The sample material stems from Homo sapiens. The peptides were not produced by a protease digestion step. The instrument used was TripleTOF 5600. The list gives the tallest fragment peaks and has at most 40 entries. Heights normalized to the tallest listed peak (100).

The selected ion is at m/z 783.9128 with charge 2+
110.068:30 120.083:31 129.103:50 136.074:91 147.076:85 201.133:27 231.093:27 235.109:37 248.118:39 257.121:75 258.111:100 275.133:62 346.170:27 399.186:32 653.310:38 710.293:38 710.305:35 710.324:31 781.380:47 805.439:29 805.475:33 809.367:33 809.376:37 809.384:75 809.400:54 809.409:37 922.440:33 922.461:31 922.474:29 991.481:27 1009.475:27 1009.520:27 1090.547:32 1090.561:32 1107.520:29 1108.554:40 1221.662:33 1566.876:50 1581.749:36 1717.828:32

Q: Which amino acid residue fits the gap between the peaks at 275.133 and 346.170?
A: Gap 71.037: alanine (A), residue mass 71.037.

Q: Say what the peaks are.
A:
m/z 147.076: y(1) +Q
m/z 275.133: y(2) +Q
m/z 346.170: y(3) +A
m/z 710.305: b(7)
m/z 809.376: b(8) +V
m/z 922.461: b(9) +I
m/z 1009.475: b(10) +S
m/z 1108.554: b(11) +V
m/z 257.121: y(2)-18
m/z 258.111: y(2)-17
m/z 991.481: b(10)-18
m/z 1090.547: b(11)-18
m/z 781.380: a(8)
m/z 110.068: imm(H)

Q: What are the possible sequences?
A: LSDEHAGVISVLAQQ
Chance of being right: 99%